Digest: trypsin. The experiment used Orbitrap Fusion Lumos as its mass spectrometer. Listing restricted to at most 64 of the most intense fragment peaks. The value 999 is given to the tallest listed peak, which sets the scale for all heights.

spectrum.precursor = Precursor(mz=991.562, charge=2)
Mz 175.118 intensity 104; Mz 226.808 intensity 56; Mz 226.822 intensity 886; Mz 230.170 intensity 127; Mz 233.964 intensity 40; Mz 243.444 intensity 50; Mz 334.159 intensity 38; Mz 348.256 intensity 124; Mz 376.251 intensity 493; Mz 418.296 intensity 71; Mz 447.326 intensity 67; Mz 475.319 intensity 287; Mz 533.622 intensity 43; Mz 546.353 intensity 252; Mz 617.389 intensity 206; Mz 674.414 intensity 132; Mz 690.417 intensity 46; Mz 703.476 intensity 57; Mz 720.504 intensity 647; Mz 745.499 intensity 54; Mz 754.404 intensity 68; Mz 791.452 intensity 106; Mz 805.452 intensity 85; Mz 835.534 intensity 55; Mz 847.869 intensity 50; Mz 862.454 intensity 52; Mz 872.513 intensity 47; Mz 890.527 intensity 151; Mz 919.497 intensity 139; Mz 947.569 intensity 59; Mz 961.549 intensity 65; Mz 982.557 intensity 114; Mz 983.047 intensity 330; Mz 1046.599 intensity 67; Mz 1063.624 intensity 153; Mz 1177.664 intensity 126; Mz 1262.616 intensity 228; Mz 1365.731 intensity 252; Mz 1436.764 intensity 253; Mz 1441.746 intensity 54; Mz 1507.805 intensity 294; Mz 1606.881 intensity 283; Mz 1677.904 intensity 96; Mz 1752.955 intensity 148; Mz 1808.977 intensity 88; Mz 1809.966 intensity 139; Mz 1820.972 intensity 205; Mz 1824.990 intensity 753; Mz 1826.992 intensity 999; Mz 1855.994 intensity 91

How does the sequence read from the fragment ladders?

The precursor ion (m/z 991.562, charge 2+) has a neutral mass of 1981.109 Da.

y series read C-terminus first; origin at water plus a proton (19.018):
y1 175.118: +156.100 = R
y3 720.504: +545.386 = a gap (could be K(+304.21) + L/I, in either order)
y4 835.534: +115.030 = D
y6 1063.624: +228.090 = a gap (could be M + P, or N + N, in either order)
y7 1177.664: +114.040 = N
y9 1365.731: +188.067 = a gap (could be G + M, or S + T, in either order)
y10 1436.764: +71.033 = A
y11 1507.805: +71.041 = A
y12 1606.881: +99.076 = V
MH+ - last y ion: 375.24 = A with the terminal +304.21

Starting from a proton (1.007), the b series reads from the N-terminus:
b1 376.251: +375.244 = A with the terminal +304.21
b2 475.319: +99.068 = V
b3 546.353: +71.034 = A
b4 617.389: +71.036 = A
b5 674.414: +57.025 = G
b6 805.452: +131.038 = M
b7 919.497: +114.045 = N
b(n) 1262.616: +343.119 = unidentified residues
Beyond the last b ion, up to the whole peptide (MH+, less water): 701.49 = unidentified residues

These singly charged ions give only part of the sequence: [TMTpro]-AVAAGMN<228.090>D<545.386>R.

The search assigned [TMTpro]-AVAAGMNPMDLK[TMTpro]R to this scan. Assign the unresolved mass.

PM weighs 228.093, for the gap of 228.090.
LK[TMTpro] weighs 545.386, for the gap of 545.386.
Its calculated mass is 1981.110 Da, and the precursor gives 1981.109.

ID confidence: high
Assigned peaks: 175.118 y1, 348.256 a1, 376.251 b1, 447.326 a2, 475.319 b2, 546.353 b3, 617.389 b4, 674.414 b5, 703.476 y3-NH3, 720.504 y3, 754.404 y11 2+, 805.452 b6, 835.534 y4, 919.497 b7, 982.557 p-H2O 2+, 983.047 p-NH3 2+, 1046.599 y6-NH3, 1063.624 y6, 1177.664 y7, 1262.616 b10, 1365.731 y9, 1436.764 y10, 1507.805 y11, 1606.881 y12